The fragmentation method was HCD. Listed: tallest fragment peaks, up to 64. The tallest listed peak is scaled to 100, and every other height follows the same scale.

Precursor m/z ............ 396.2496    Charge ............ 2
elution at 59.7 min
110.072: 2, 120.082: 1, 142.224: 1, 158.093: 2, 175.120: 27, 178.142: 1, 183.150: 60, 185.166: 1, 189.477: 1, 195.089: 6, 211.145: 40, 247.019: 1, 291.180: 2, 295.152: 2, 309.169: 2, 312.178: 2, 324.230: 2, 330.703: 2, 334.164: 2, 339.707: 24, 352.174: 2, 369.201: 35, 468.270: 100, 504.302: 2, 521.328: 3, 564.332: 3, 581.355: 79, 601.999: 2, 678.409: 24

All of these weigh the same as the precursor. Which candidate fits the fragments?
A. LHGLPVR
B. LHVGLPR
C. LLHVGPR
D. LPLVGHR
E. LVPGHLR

Best fit: D

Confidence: 0.99
Peaks accounted for: y1 (175.120), y2 (312.178), y3 (369.201), y4 (468.270), y5 (581.355), y5^2 (291.180), y6 (678.409), y6^2 (339.707), b2 (211.145), b3 (324.230), y1-NH3 (158.093), y2-NH3 (295.152), y3-NH3 (352.174), y5-NH3 (564.332), a2 (183.150), internal GH (195.089), imm H (110.072)